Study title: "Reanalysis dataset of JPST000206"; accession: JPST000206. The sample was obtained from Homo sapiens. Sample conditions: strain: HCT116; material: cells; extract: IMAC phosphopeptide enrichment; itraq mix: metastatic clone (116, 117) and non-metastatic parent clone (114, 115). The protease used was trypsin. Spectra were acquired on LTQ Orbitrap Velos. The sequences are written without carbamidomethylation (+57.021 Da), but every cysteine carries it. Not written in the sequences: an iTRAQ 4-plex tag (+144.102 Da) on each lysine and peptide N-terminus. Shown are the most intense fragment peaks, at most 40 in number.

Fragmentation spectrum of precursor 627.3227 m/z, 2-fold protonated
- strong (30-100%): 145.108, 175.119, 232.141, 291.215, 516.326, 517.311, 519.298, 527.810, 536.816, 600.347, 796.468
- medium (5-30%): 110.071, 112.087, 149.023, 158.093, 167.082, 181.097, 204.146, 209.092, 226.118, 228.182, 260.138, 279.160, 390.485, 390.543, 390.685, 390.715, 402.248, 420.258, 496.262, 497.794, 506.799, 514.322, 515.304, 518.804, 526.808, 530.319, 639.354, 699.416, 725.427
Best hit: SQPVT(ph)PEK (prob. 0.99)
Modified residues: phosphorylation on T5
Precursor mass error: +0.0 ppm
Intensity explained: 41%
Protein: Telomeric repeat-binding factor 1 (TERF1, P54274)
Position in protein: 367-374
Taxon: Homo sapiens
Residues whose order the peaks leave open: Q2-T5
Interpreted peaks: 145.11 = tag ion, 204.15 = a(1), 232.14 = b(1), 291.22 = y(1), 390.69 = y(5)-NH3 2+, 402.25 = y(2)-H2O, 420.26 = y(2), 517.31 = y(3), 600.35 = y(4)-H3PO4, 639.35 = b(5)-H3PO4, 699.42 = y(5)-H3PO4, 796.47 = y(6)-H3PO4